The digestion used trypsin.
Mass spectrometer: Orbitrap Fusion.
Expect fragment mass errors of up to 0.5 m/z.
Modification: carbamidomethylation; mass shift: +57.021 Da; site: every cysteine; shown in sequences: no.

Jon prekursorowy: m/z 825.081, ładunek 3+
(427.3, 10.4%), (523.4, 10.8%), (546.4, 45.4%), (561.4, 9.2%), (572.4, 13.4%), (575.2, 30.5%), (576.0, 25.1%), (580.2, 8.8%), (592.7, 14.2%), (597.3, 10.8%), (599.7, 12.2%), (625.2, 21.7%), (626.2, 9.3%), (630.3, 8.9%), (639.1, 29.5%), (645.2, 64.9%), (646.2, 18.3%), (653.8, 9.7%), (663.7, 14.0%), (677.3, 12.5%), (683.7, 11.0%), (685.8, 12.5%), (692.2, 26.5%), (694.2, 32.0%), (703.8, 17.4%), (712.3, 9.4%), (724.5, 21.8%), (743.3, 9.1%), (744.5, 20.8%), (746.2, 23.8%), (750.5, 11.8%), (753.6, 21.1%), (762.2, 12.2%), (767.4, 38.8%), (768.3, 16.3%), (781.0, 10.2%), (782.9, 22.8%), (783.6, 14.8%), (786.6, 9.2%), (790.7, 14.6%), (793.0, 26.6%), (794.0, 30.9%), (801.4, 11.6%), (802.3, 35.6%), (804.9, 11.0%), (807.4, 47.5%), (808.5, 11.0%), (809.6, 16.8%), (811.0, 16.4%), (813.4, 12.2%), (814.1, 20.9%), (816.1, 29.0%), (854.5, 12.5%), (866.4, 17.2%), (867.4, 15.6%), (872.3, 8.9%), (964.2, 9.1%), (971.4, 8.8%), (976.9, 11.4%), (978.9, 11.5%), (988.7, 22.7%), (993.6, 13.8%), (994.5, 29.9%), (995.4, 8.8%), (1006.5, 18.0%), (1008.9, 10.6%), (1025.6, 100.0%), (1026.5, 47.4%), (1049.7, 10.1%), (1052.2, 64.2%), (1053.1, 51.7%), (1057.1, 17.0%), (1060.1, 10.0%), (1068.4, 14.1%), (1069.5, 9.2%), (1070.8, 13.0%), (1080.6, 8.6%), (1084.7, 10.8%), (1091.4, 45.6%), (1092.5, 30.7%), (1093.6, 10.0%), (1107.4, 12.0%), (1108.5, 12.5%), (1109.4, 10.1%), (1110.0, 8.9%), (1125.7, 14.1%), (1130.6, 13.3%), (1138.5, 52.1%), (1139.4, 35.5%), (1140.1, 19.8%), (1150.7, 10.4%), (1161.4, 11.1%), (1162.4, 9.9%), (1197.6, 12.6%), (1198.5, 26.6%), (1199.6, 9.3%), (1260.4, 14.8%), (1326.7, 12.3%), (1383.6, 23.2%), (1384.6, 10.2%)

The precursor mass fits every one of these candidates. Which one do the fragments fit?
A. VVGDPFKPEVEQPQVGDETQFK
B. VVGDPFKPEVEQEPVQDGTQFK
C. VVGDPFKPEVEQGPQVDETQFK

VVGDPFKPEVEQGPQVDETQFK, choice C.

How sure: 0.98
Fragment ions: 523.4: y4, 546.4: y9^2+, 597.3: b6-18, 639.1: y11^2+, 692.2: b13^2+, 743.3: b7, 767.4: y6, 768.3: y6 iso1, 866.4: y7, 994.5: y8, 995.4: y8 iso1, 1052.2: y18^2+, 1068.4: b10, 1069.5: b10 iso1, 1091.4: y9, 1092.5: y9 iso1, 1130.6: y10-18, 1138.5: y20^2+, 1197.6: b11